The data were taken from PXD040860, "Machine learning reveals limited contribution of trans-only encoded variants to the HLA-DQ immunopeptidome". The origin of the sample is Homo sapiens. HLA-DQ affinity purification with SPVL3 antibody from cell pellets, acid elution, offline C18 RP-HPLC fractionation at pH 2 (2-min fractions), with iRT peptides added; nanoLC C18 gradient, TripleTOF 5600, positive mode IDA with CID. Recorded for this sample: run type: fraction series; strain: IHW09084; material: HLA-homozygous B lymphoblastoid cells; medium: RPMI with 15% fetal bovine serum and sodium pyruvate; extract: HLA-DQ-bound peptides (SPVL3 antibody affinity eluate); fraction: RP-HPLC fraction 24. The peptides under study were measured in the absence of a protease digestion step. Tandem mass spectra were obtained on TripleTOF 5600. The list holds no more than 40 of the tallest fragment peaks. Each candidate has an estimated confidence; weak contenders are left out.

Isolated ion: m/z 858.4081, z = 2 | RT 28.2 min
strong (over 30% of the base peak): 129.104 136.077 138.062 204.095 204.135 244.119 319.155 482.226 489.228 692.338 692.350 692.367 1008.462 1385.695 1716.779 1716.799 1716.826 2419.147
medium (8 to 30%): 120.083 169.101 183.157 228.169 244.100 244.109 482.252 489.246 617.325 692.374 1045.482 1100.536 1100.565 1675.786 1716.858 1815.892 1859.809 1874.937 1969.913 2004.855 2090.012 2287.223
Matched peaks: [(204.135, "y2 +KG"), (319.155, "y3 +D"), (482.226, "y4 +Y"), (692.367, "y6 +PL"), (120.083, "F immonium"), (136.077, "Y immonium")]
Match: APNNGYFM[Oxidation]IPLYDKG (prob. 90%)
Chemical formula: C79H114N18O23S
Monoisotopic mass: 1714.8025 Da
Mass error: -0.5 ppm
Bonds covered: 4 of 14
Order taken from the database: A1-I9, P10-L11, K14-G15